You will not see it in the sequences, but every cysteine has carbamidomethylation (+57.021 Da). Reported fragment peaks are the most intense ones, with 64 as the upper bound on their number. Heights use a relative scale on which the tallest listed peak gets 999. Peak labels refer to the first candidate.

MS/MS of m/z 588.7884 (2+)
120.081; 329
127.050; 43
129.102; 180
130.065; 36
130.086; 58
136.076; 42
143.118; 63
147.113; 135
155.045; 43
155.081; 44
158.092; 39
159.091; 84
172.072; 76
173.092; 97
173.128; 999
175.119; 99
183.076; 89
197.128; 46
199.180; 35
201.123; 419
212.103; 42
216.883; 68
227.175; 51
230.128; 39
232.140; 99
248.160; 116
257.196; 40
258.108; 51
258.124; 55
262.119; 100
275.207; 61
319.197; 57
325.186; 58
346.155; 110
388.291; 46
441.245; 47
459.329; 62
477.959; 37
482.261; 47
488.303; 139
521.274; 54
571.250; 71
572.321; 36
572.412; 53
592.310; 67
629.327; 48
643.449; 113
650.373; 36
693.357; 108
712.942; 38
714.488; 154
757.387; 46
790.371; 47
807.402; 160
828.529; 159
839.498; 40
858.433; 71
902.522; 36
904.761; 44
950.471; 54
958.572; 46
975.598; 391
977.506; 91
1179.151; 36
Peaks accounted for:
mz,ion
120.08,imm(F)
129.10,y1-H2O
130.09,y1-NH3
136.08,imm(Y)
147.11,y1
155.05,b2-NH3
172.07,b2
248.16,y2
319.20,y3
482.26,y4
629.33,y5
757.39,y6
858.43,y7
Candidates, best first:
#1 GNFTQFYATK 99%
PTMs: none; Precursor mass error: +1.0 ppm; Matched intensity: 20%; Source protein: Translational regulator gcn20-like abc transporter (A0A0F7SGL3); Position in protein: 418-427; Species: Phaffia rhodozyma; Observed mass: 1175.562 Da
Further peaks fit a co-eluting peptide: TVFNAALALKK (2+), giving b2 201.12, y2 275.21, y3 388.29, y4 459.33, y5 572.41, y6 643.45, y7 714.49, y8 828.53, y9 975.60

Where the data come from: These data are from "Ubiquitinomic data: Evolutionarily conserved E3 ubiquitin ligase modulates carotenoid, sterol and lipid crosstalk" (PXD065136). Species sampled: Phaffia rhodozyma. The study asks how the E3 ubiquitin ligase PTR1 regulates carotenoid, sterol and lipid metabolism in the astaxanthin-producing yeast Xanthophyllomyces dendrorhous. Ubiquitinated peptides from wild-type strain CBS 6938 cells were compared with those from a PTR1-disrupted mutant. Sample details: strain: CBS 6938; material: cells; time: 12 h culture; extract: K-ε-GG ubiquitin remnant peptide enrichment. Proteolysis: trypsin. How were the spectra acquired? On Q Exactive HF-X, using HCD.